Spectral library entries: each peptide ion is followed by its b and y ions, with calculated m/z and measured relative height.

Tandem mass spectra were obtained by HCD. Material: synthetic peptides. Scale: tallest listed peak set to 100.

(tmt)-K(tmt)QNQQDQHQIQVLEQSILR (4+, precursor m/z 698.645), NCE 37
175.119	13	y_1
288.203	4	y_2
294.218	2	b_1(2+)
358.247	3	b_2(2+)
401.287	3	y_3
415.268	5	b_3(2+)
479.298	8	b_4(2+)
488.319	9	y_4
489.269	30	b_8(3+)
531.955	95	b_9(3+)
543.327	10	b_5(2+)
569.649	19	b_10(3+)
587.428	2	b_1
600.841	100	b_6(2+)
612.331	27	y_15(3+)
616.378	18	y_5
645.358	5	b_12(3+)
664.870	83	b_7(2+)
683.053	1	b_13(3+)
726.067	1	b_14(3+)
732.420	2	y_12(2+)
733.399	32	b_8(2+)
745.420	22	y_6
797.429	9	b_9(2+)
853.971	2	b_10(2+)
858.504	29	y_7
873.154	1	b_18(3+)
918.000	2	b_11(2+)
957.588	20	b_4
1085.647	22	b_5
1198.715	14	y_10
1326.774	4	y_11

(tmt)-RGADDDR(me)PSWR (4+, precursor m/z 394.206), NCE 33
175.119	20	y_1
193.639	8	b_1(2+)
222.150	3	b_2(2+)
273.145	12	y_4(2+)
315.182	45	b_4(2+)
343.847	14	b_7(3+)
358.204	51	y_5(2+)
361.198	7	y_2
372.696	93	b_5(2+)
405.209	7	b_9(3+)
415.717	100	y_6(2+)
430.209	36	b_6(2+)
448.230	15	y_3
467.235	5	b_10(3+)
473.230	45	y_7(2+)
515.267	9	b_7(2+)
530.744	17	y_8(2+)
545.283	38	y_4
566.263	5	y_9(2+)
594.773	7	y_10(2+)

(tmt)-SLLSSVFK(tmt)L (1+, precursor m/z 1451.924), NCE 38
317.202	49	b_1
430.286	75	b_2
489.360	47	y_2
543.370	74	b_3
630.402	51	b_4
636.428	69	y_3
717.434	100	b_5
735.497	18	y_4
816.503	45	b_6
822.529	19	y_5
909.561	18	y_6
963.571	28	b_7
1022.645	19	y_7
1135.729	22	y_8
1320.829	28	b_8

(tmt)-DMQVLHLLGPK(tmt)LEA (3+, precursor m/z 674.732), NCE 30
393.750	1	y_5(2+)
422.260	2	y_6(2+)
477.257	100	b_6(2+)
478.803	2	y_7(2+)
533.799	64	b_7(2+)
535.345	2	y_8(2+)
590.341	34	b_8(2+)
603.874	11	y_9(2+)
618.852	21	b_9(2+)
660.416	1	y_10(2+)
689.440	1	y_4
703.365	16	b_4
786.492	18	y_5
816.449	30	b_5
843.514	47	y_6
953.508	3	b_6
956.598	29	y_7
1069.682	12	y_8
1206.741	2	y_9

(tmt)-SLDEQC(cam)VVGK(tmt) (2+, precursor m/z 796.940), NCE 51
317.202	75	b_1
376.276	11	y_1
430.286	20	b_2
433.297	23	y_2
532.366	9	y_3
545.313	100	b_3
631.434	3	y_4
674.356	29	b_4
802.414	16	b_5
962.445	4	b_6

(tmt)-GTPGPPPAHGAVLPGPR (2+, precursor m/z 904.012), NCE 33
175.119	9	y_1
272.172	4	y_2
287.192	31	b_1
329.193	2	y_3
388.239	63	b_2
426.246	30	y_4
452.262	3	y_9(2+)
521.288	8	b_9(2+)
536.307	4	y_11(2+)
539.330	8	y_5
542.314	36	b_4
549.798	15	b_10(2+)
584.833	22	y_12(2+)
585.317	31	b_11(2+)
633.359	13	y_13(2+)
634.851	9	b_12(2+)
638.398	3	y_6
639.366	6	b_5
661.870	4	y_14(2+)
691.393	4	b_13(2+)
709.436	6	y_7
710.396	12	y_15(2+)
736.419	4	b_6
766.457	24	y_8
833.472	2	b_7
903.516	48	y_9
904.509	100	b_8
974.553	7	y_10
1041.568	5	b_9
1071.606	32	y_11
1098.589	2	b_10
1168.659	44	y_12
1265.711	29	y_13
1268.695	7	b_12
1322.733	17	y_14
1381.779	6	b_13
1419.786	63	y_15
1520.833	3	y_16
1632.906	6	b_16

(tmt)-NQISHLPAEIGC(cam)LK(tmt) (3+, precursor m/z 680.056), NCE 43
344.213	19	b_1
376.276	54	y_1
405.227	27	b_5(2+)
461.769	7	b_6(2+)
472.272	59	b_2
489.360	26	y_2
585.356	45	b_3
649.390	18	y_3
672.388	100	b_4
706.412	54	y_4
809.447	32	b_5
819.496	19	y_5
922.531	5	b_6
948.539	7	y_6
1019.576	7	y_7
1116.628	13	y_8